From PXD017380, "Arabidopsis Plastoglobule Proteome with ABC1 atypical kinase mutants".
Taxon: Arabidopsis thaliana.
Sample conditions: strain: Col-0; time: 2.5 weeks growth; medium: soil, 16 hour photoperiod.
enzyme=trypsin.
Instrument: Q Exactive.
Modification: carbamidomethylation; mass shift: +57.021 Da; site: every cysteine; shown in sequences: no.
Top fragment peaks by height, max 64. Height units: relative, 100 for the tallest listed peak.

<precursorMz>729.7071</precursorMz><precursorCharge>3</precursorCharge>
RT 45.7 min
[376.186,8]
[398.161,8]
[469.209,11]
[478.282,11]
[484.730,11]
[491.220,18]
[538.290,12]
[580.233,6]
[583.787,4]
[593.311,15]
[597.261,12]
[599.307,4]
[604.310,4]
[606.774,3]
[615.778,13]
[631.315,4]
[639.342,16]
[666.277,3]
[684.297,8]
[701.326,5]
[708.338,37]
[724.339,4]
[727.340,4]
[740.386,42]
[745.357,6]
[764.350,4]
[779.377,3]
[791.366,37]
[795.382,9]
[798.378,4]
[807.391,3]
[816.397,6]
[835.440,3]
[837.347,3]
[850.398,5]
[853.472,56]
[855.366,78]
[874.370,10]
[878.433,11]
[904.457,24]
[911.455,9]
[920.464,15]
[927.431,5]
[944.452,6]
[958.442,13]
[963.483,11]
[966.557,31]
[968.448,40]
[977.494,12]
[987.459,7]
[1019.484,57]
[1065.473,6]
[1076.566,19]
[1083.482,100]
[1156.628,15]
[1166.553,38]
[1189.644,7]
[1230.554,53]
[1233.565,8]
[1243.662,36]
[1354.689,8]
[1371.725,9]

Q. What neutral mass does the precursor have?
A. Take the m/z, subtract 1.00728, multiply what remains by 3, and you get 2186.099 Da.

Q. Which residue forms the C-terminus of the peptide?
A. Lysine, K.

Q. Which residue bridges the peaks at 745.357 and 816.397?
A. A difference of 71.040 is observed; it matches alanine (A), residue mass 71.037.

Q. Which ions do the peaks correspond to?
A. 538.290: y(4); 639.342: y(5); 740.386: y(6); 853.472: y(7); 966.557: y(8); 1156.628: y(9); 1243.662: y(10); 1371.725: y(11); 920.464: y(16) 2+; 631.315: b(6); 745.357: b(7); 816.397: b(8); 944.452: b(9); 1354.689: y(11)-NH3; 911.455: y(16)-H2O 2+; 727.340: b(7)-H2O; 798.378: b(8)-H2O; 927.431: b(9)-NH3; 469.209: PADNA internal

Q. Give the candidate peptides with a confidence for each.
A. FSLPADNAQSW(+3.99)LLTTYLDK
Estimated confidence: 90%
Other candidates: none in contention

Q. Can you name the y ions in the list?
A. y4, y5, y6, y7, y8, y9, y10, y11 and y16.